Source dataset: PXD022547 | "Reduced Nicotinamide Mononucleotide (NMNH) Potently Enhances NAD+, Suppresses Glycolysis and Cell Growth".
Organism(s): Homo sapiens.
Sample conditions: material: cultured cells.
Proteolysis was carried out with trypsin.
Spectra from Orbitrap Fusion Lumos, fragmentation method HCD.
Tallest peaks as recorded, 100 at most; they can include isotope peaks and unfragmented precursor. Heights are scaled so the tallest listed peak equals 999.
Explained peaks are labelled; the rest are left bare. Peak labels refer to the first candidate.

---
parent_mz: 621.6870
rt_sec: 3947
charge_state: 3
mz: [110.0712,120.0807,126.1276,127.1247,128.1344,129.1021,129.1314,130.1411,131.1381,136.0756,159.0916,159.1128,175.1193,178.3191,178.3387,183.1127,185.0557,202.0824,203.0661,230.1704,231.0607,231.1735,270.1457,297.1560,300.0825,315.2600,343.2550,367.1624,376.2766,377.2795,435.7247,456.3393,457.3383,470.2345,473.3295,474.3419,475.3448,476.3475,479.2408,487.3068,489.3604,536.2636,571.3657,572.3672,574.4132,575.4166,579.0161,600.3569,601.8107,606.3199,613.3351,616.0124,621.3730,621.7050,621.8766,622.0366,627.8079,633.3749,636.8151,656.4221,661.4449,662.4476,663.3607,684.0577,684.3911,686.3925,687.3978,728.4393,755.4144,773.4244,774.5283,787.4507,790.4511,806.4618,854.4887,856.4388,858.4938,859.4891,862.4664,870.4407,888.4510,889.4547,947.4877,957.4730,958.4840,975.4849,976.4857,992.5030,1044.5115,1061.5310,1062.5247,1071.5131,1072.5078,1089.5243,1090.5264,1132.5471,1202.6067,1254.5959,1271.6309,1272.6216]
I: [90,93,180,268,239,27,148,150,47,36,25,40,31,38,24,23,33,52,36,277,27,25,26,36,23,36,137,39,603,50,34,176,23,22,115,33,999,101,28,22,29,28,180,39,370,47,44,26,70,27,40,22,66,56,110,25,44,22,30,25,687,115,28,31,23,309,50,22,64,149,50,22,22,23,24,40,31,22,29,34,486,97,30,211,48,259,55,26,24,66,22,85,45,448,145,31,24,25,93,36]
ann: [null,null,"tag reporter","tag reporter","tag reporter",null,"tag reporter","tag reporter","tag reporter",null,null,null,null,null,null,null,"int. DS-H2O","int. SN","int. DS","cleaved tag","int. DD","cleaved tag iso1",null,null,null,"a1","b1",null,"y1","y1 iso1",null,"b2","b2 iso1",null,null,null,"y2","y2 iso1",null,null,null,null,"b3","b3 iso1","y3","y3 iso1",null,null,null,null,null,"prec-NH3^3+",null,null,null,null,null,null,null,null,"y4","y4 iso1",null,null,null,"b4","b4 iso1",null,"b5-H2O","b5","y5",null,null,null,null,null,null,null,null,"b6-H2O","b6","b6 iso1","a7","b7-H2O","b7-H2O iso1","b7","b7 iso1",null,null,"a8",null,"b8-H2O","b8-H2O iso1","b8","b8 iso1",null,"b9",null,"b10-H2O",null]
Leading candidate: [+229.1629]-IIDDSDSNLSVVK[+229.1629]
How sure: moderate, 65%
Close rivals: [+229.1629]-ILDDSDSNLSVVK[+229.1629] (very low, 35%)
Observed mass: 1862.039 Da